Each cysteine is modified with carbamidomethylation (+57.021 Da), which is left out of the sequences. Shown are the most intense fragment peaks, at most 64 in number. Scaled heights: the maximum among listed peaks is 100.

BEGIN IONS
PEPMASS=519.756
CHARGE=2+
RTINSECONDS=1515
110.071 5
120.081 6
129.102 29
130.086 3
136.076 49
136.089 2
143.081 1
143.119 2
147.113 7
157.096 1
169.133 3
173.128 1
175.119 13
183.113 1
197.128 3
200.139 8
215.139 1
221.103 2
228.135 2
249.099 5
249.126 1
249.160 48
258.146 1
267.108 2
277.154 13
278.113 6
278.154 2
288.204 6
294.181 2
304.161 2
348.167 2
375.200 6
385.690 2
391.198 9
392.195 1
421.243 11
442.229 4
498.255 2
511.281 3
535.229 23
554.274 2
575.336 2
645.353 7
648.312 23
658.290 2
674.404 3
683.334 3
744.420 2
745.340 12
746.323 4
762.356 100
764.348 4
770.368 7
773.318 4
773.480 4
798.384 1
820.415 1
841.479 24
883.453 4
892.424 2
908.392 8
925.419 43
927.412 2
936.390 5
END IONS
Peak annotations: y1 = 175.119; y2 = 304.161; y3 = 375.200; y4 = 535.229; y5 = 648.312; y6 = 762.356; y7 = 925.419; b2 = 277.154; b3 = 391.198; y7-NH3 = 908.392; a2 = 249.160; NL-CO internal = 200.139; NL internal = 228.135; YN internal = 278.113; Y immonium = 136.076
Candidate sequences:
#1 IYNLCAER, 99%
Calculated mass: 1037.4964 Da | Matched intensity: 63% | Bond coverage: 7 of 7 | From protein: Phosphatidylinositol 3,4,5-trisphosphate 3-phosphatase and dual-specificity protein phosphatase PTEN (Pten, O08586) | Taxon: Mus musculus | Neutral mass: 1037.497 Da | Order taken from the database: none

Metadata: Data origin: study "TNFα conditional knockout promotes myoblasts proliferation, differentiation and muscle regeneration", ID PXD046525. Organism of origin: Mus musculus. The study asks how loss of TNFα in muscle affects myoblast differentiation and which proteins in the TNFα pathway change. Primary myoblasts from floxed control and TNFα conditional knockout mice were differentiated for 2 days, and their nuclear and cytoplasmic proteins were profiled separately. The proteins were cleaved with trypsin. Recorded with HCD fragmentation (instrument: Orbitrap Exploris 480).